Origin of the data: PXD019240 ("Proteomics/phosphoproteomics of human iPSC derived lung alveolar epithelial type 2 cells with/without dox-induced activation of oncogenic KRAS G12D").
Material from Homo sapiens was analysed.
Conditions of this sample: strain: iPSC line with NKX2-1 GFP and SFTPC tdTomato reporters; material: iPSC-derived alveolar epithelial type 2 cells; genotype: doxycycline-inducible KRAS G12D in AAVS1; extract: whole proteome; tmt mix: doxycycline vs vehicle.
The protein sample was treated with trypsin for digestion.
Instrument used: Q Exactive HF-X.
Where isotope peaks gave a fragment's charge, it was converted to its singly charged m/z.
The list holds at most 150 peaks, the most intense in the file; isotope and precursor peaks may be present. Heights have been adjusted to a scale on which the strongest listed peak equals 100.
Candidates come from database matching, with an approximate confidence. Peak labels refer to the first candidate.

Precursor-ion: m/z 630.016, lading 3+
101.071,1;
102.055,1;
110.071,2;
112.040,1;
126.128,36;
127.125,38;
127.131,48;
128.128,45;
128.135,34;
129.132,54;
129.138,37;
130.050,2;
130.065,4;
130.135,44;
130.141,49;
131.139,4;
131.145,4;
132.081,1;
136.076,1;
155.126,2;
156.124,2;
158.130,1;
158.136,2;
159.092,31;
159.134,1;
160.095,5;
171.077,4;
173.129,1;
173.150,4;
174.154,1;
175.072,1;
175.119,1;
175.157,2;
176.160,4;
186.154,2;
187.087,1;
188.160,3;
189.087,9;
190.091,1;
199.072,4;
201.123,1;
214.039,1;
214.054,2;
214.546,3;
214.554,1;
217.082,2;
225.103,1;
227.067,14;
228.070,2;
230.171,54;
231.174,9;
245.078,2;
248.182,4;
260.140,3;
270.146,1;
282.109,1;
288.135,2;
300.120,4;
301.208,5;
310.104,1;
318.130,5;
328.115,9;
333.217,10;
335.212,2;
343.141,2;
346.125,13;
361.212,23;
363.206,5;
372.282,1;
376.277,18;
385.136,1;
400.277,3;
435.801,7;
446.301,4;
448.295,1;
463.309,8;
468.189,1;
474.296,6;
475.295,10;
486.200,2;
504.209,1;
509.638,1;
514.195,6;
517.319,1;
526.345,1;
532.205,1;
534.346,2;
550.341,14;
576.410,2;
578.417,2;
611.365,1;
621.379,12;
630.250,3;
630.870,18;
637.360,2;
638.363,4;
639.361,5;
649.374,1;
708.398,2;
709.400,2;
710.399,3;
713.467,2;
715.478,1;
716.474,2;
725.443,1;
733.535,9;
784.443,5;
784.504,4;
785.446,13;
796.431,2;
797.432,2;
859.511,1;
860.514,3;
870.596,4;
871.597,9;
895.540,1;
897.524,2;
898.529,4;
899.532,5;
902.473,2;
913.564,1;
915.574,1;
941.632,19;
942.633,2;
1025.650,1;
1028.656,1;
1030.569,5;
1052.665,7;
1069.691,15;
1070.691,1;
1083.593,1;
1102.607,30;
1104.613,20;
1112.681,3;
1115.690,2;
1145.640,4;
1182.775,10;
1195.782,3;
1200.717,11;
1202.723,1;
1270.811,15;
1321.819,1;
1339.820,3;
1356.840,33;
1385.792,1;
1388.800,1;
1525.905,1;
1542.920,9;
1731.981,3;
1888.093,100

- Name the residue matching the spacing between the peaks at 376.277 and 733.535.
  With a residue mass of 357.258, lysine (K) with a TMT 6/10/11-plex tag matches the gap of 357.258.

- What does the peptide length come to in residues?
  It contains 12 residues.

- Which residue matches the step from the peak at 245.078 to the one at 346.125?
  The gap is 101.047, which matches threonine (T), residue mass 101.048.

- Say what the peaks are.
  376.277: y1
733.535: y2
870.596: y3
435.801: y3²⁺
941.632: y4
1069.691: y5
1182.775: y6
1356.840: y8
1542.920: y9
245.078: b2
346.125: b3
532.205: b4
1052.665: y5-NH3
1339.820: y8-NH3
1525.905: y9-NH3
227.067: b2-H2O
328.115: b3-H2O
514.195: b4-H2O
102.055: a1
217.082: a2
318.130: a3
504.209: a4
101.071: immonium Q
110.071: immonium H
159.092: immonium W
230.171: cleaved tag
126.128: reporter ion
127.125: reporter ion
127.131: reporter ion
128.128: reporter ion
128.135: reporter ion
129.132: reporter ion
129.138: reporter ion
130.135: reporter ion
130.141: reporter ion
131.139: reporter ion
131.145: reporter ion
160.095: immonium W+i
228.070: b2-H2O+i
231.174: cleaved tag+i
942.633: y4+i
1070.691: y5+i

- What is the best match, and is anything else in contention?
    [Acetyl]-SDTWSSIQAHK[TMT6plex]K[TMT6plex] 0.99

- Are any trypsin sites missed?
  Missed after K11; count 1.

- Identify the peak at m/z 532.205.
  At m/z 532.205: b4, corresponding to the first 4 residues (SDTW), charge 1+.